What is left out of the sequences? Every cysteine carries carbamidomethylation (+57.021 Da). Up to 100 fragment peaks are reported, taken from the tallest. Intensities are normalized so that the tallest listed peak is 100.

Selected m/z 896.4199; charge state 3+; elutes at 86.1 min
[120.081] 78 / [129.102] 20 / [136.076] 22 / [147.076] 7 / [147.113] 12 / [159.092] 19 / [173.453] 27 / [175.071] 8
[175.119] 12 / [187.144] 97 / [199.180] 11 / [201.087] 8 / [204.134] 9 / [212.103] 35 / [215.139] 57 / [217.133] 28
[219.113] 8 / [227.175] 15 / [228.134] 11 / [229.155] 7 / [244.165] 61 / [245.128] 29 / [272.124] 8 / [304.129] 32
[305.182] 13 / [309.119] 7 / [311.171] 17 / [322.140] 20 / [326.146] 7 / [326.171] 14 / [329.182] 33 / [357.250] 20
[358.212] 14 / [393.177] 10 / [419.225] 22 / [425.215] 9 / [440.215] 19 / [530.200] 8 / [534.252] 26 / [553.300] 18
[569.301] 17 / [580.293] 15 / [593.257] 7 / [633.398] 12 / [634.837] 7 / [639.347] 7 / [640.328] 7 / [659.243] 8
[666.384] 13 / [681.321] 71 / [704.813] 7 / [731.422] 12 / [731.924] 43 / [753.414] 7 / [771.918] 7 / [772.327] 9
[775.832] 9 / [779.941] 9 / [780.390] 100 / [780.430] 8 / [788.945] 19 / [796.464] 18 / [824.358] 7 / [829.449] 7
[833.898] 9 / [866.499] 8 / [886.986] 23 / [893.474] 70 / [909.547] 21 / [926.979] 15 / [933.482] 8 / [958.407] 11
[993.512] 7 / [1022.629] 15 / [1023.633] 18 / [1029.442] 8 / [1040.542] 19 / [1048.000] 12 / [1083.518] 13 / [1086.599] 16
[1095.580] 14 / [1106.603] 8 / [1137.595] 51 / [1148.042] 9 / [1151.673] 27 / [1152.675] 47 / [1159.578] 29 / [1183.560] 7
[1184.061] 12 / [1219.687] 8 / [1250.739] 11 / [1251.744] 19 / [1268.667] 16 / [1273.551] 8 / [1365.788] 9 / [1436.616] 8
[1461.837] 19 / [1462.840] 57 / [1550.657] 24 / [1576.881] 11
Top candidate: SSFAEAWIEHDYNPFIVFDNTGK, 0.99
Mods: none; Precursor mass error: +1.4 ppm; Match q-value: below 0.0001; Species: Sulfurospirillum multivorans; Observed mass: 2686.238 Da; Residues the ladder does not order: W7-E9, H10-D11
Peak annotations:
147.113	y(1)
204.134	y(2)
305.182	y(3)
419.225	y(4)
534.252	y(5)
681.321	y(6)
780.390	y(7)
893.474	y(8)
1040.542	y(9)
1137.595	y(10)
569.301	y(10)^2+
833.898	y(14)^2+
1048.000	y(17)^2+
1083.518	y(18)^2+
1148.042	y(19)^2+
1183.560	y(20)^2+
175.071	b(2)
322.140	b(3)
393.177	b(4)
593.257	b(6)
1273.551	b(11)
1436.616	b(12)
1550.657	b(13)
775.832	b(13)^2+
824.358	b(14)^2+
129.102	y(1)-H2O
304.129	b(3)-H2O
147.076	a(2)
272.124	internal AEA
358.212	internal PFI
530.200	internal HDYN
120.081	imm F
136.076	imm Y
159.092	imm W
1184.061	y(20)^2+ isotope

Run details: The study covers Sulfurospirillum multivorans and Sulfurospirillum cavolei NBRC 109482. Sample details: material: cells; extract: crude extract, short SDS gel cleanup. Enzymatic digestion was performed using trypsin. Measured on Orbitrap Fusion (HCD).